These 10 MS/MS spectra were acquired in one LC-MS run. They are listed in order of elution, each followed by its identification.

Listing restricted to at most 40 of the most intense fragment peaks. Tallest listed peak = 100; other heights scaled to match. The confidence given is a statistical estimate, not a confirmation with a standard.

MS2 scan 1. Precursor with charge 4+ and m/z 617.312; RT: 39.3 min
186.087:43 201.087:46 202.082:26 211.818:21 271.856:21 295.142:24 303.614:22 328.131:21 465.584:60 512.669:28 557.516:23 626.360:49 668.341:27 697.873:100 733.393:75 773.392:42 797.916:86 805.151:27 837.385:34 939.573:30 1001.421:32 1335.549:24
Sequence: AETQQSNIEAPDNEKGKPKPER - 0.90
Peak identities:
mz,ion
697.873,y12^2
797.916,y14^2
733.393,y13^2
465.584,y12^3
626.360,y5
201.087,b2
939.573,y8
202.082,int(SN)

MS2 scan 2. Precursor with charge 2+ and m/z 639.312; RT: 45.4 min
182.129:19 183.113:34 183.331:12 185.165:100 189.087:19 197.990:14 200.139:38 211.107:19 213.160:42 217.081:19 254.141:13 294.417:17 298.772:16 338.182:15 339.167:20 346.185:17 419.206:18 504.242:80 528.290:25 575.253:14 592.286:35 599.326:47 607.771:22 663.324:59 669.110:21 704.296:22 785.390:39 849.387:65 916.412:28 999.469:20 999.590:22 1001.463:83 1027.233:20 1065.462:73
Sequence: LVSEGEAGGGM(ox)VR - 0.90
Peak identities:
mz,ion
185.165,a2
1001.463,y11-CH4SO
1065.462,y11
849.387,y9
663.324,y7
599.326,y7-CH4SO
213.160,b2
785.390,y9-CH4SO
592.286,y6
528.290,y6-CH4SO

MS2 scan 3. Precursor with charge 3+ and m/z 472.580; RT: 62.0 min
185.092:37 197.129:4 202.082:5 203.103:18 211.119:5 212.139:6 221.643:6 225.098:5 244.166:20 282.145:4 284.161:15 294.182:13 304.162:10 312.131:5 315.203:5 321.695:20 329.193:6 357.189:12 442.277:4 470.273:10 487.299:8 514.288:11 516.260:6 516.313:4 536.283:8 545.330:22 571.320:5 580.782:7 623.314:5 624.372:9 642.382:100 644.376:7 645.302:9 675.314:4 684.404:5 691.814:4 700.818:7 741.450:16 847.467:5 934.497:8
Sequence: GLSSHSYIQQAPK - 0.90
Peak identities:
mz,ion
244.166,y2
536.283,y9^2
934.497,y8
315.203,y3
623.314,y11^2
571.320,y5
847.467,y7
684.404,y6

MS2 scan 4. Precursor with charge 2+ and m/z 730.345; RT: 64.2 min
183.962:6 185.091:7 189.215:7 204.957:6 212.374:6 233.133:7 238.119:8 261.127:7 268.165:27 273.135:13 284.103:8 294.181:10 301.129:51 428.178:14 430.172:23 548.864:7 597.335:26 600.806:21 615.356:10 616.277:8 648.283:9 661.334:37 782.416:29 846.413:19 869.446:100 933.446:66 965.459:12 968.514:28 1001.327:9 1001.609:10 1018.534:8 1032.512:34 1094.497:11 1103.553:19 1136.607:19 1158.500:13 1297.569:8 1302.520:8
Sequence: DGSPAVSGQPM(ox)LER - 0.90
Peak identities:
mz,ion
869.446,y8-CH4SO
933.446,y8
661.334,y5
1032.512,y9
782.416,y7-CH4SO
968.514,y9-CH4SO
268.165,int(PAV)
597.335,y5-CH4SO
600.806,y11^2
1136.607,y11-CH4SO
1103.553,y10
846.413,y7
428.178,b5

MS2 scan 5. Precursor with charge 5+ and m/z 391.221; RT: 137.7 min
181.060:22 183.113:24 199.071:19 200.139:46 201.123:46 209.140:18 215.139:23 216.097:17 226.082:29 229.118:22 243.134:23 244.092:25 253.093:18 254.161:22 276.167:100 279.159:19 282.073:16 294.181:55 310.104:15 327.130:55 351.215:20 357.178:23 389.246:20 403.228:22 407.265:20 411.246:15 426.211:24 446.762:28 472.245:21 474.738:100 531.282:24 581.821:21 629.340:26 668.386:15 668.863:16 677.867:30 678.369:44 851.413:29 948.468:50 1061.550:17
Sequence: LENIKPPRPFTHDLFK - 0.90
Peak identities:
mz,ion
294.181,y2
678.369,y11^2 iso1
677.867,y11^2
629.340,y10^2
243.134,b2
357.178,b3
215.139,a2
351.215,int(PPR)
407.265,y3
668.863,y11-H2O^2

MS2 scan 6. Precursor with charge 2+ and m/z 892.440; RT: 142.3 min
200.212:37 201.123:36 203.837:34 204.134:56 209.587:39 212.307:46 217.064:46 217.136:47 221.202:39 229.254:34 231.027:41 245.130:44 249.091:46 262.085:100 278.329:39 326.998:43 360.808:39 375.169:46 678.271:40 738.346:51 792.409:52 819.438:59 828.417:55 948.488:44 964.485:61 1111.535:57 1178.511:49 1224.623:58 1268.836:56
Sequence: M(ox)NIGQLYETSLGWAGK - 0.90
Peak identities:
mz,ion
262.085,b2
819.438,y8
1224.623,y11
1111.535,y10
204.134,y2
375.169,b3

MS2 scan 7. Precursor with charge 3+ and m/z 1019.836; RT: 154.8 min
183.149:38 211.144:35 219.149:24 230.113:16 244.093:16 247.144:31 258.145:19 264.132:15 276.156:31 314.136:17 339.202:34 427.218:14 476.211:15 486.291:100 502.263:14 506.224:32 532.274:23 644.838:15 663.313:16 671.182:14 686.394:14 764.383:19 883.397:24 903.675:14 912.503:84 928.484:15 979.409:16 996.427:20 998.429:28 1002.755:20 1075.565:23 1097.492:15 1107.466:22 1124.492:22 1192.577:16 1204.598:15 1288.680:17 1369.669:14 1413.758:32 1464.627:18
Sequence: VFVDKQSWALGGIAASTQTVDGYMNEAAK - 0.90
Peak identities:
mz,ion
247.144,b2
998.429,y9
219.149,a2
883.397,y8
532.274,y5
1288.680,b12
663.313,y6
644.838,b12^2
1097.492,y10

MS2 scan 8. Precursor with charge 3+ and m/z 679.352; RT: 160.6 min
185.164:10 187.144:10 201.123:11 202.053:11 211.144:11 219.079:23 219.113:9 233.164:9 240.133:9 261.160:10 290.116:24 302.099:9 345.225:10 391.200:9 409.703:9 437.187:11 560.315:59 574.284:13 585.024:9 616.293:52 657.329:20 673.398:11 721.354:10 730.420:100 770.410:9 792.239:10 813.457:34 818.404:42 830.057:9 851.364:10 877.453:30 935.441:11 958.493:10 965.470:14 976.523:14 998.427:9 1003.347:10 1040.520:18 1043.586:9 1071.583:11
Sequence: ERGSQVLTSLFPFGPDGTK - 0.90
Peak identities:
mz,ion
818.404,y8
657.329,b6
965.470,y9
574.284,y6
1071.583,b10
721.354,y7
958.493,b9
409.703,y8^2
770.410,b7
1043.586,a10
Apparently also in the isolation window: AM(ox)AFLADDFYM(ox)GLSQAVR/3 at m/z 679.98, with b2 219.079, b3 290.116, y3 345.225, b4 437.187, y5 560.315, y6 673.398, y7 730.420, b8 851.364, y8 877.453, b9 998.427, y9 1040.520

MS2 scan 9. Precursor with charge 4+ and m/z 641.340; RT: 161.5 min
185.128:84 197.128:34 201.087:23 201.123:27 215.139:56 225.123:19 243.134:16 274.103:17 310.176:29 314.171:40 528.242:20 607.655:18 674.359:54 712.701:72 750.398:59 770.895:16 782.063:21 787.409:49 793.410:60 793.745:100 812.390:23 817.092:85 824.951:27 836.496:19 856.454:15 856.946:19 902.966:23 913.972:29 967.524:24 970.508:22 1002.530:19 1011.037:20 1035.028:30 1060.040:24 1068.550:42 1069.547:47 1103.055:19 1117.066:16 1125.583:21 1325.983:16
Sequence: LAEIDSLGDLVSRREEELLNYK - 0.90
Peak identities:
mz,ion
793.745,y20^3 iso1
817.092,y21^3
185.128,b2
712.701,y18^3
793.410,y20^3
750.398,y19^3
215.139,int(EI-CO)
674.359,y17^3
1068.550,y18^2
314.171,b3
310.176,y2
824.951,y13^2
201.123,int(SL)
1060.040,y18-NH3^2
967.524,y16^2
201.087,int(AE)
1011.037,y17^2
225.123,int(EI-H2O)
1002.530,y17-NH3^2
607.655,y15^3
243.134,int(EI)

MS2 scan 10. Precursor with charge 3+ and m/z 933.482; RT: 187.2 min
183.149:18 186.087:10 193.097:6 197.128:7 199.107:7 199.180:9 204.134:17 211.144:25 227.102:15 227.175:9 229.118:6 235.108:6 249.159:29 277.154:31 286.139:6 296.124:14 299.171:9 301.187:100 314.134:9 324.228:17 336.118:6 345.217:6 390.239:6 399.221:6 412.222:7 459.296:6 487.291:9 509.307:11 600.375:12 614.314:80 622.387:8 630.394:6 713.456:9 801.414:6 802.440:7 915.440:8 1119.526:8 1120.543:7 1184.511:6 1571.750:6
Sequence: LYLPIIGQIGIDYGYGFDSVPSEPGK - 0.90
Peak identities:
mz,ion
301.187,y3
614.314,y6
277.154,b2
249.159,a2
211.144,int(LP)
183.149,int(LP-CO)
324.228,int(LPI)
204.134,y2
227.102,int(EP)
296.124,int(PSE-H2O)
600.375,b5
509.307,int(PIIGQ)
186.087,int(GQ)
314.134,int(PSE)
487.291,b4
299.171,int(IGQ)
227.175,int(II)
713.456,b6
199.180,int(II-CO)
622.387,int(PIIGQI)
1119.526,y11
915.440,y9
412.222,y4-H2O
197.128,int(VP)
199.107,int(EP-CO)
336.118,int(DYG)
286.139,int(GID)
390.239,b3
459.296,a4
229.118,int(ID)
399.221,int(IGID)

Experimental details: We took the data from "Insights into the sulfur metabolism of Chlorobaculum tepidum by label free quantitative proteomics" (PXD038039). In terms of species, the sample is from Chlorobaculum tepidum TLS. Sample details: material: whole cell lysate; time: 20 hours post incubation. enzyme=trypsin. Fragmentation used: HCD.